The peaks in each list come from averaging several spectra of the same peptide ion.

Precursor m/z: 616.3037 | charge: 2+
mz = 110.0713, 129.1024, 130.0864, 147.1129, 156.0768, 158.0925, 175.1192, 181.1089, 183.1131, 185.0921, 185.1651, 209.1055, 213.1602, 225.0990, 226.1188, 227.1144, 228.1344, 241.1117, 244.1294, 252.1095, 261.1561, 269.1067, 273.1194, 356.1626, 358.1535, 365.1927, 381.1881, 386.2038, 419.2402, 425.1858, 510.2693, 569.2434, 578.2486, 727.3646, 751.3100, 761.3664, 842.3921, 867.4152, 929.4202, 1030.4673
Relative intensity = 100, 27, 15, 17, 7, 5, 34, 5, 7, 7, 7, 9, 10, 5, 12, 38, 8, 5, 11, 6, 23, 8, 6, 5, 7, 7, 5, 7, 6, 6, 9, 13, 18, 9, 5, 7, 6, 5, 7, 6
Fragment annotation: y2 at 227.11, y3 at 358.15, y8 at 867.42, b2 at 228.13, b3 at 365.19, b7 at 761.37, b7(2+) at 381.19, y2-H2O at 209.11, immonium H at 110.07
Sequences that fit:
#1 LNHSATHLMHA (near certain)
Mods: none
Chemical formula: C52H82N18O15S
Source protein: Alanine--tRNA ligase (alaS, P00957)
Position in protein: 562-572
Order taken from the database: L1-N2, S4-H7, H10-A11

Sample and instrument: Organism(s): Escherichia coli. Frag. method: HCD.